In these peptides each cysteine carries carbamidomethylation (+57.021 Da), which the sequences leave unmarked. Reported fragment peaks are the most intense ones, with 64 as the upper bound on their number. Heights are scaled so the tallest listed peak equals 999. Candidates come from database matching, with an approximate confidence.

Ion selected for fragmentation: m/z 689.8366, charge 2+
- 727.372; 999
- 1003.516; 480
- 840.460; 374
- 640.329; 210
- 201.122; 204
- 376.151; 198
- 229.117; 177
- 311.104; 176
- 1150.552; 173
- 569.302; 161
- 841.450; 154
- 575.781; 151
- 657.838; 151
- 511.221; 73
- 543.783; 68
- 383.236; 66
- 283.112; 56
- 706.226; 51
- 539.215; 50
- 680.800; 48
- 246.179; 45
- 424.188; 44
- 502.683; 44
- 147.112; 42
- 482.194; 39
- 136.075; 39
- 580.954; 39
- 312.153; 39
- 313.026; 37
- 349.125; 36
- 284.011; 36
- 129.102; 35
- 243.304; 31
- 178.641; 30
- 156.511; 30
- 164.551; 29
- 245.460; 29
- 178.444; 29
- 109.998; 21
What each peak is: y1 at 147.112, y2 at 246.179, y3 at 383.236, y5 at 569.302, y7 at 727.372, y8 at 840.460, y9 at 1003.516, y10 at 1150.552, y10²⁺ at 575.781, b2 at 229.117, b3 at 376.151, b4 at 539.215, y1-H2O at 129.102, y10-CH4SO²⁺ at 543.783, b3-CH4SO at 312.153, a2 at 201.122, a4 at 511.221, prec-CH4SO²⁺ at 657.838, internal-M[+15.9949]Y-CO at 283.112, internal-M[+15.9949]Y at 311.104, internal-M[+15.9949]YI at 424.188, imm. Y at 136.075
Possible identities: {"VEM[+15.9949]YISAGEHVK": 0.99}
Modified residues: oxidation on M3 | Chemical formula: C60H95N15O20S | Error: -0.9 ppm | Intensity explained: 81% | Source protein: Intraflagellar transport protein 122 homolog (IFT122, Q9HBG6) | Residues: 768-779 | Observed mass: 1377.659 Da | Order not fixed by the main ion series: V1-E2, S6-A7, G8-E9

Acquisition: Sample: Homo sapiens. The peptide ions were fragmented by HCD.